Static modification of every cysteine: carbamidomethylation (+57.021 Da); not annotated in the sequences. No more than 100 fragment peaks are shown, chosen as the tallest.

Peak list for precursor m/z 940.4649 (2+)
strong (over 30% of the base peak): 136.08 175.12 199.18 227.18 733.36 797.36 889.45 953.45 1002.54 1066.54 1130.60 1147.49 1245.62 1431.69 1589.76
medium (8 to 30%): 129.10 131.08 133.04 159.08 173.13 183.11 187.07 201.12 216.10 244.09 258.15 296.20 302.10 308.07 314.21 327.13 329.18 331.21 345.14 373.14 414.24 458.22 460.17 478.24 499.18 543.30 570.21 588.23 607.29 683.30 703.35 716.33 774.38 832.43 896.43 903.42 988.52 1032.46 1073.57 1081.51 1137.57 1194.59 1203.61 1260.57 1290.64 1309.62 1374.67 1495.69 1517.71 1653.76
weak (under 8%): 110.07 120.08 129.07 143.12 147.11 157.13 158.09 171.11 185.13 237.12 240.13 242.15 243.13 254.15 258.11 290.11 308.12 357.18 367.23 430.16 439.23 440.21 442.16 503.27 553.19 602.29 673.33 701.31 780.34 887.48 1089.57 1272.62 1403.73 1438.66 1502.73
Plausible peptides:
  LISAGEDGALGVW(kyn)EM(ox)GVR (0.90)
Chemical formula: C80H130N22O28S; Calculated mass: 1878.9146 Da; Matched intensity: 65%; Backbone bonds with an ion: 15 of 17; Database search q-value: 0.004; Residues the ladder does not order: G16-V17
Fragment annotation: 175.12 -> y1, 331.21 -> y3, 478.24 -> y4, 607.29 -> y5, 797.36 -> y6, 896.43 -> y7, 953.45 -> y8, 1066.54 -> y9, 1137.57 -> y10, 1194.59 -> y11, 1309.62 -> y12, 1438.66 -> y13, 1495.69 -> y14, 1653.76 -> y16, 227.18 -> b2, 314.21 -> b3, 158.09 -> y1-NH3, 414.24 -> y4-CH4SO, 733.36 -> y6-CH4SO, 780.34 -> y6-NH3, 832.43 -> y7-CH4SO, 889.45 -> y8-CH4SO, 1002.54 -> y9-CH4SO, 1073.57 -> y10-CH4SO, 1130.60 -> y11-CH4SO, 1245.62 -> y12-CH4SO, 1374.67 -> y13-CH4SO, 1431.69 -> y14-CH4SO, 1502.73 -> y15-CH4SO, 1589.76 -> y16-CH4SO, 296.20 -> b3-H2O, 367.23 -> b4-H2O, 199.18 -> a2, 216.10 -> SAG internal, 242.15 -> GAL internal, 244.09 -> DGA internal, 258.11 -> AGE internal, 302.10 -> GED internal, 329.18 -> ISAG internal, 345.14 -> SAGE internal, 357.18 -> DGAL internal, 373.14 -> AGED internal

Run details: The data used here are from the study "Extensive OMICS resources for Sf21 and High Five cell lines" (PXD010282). Organisms in this study: Spodoptera frugiperda and Trichoplusia ni. Recorded for this sample: strain: Sf21; material: cells; extract: tryptic peptides, high pH reversed-phase prefractionated; method: MaxQuant Andromeda peak list, HCD FTMS. The protease used was trypsin. Fragments with a clear isotope pattern were recalculated as singly charged ions.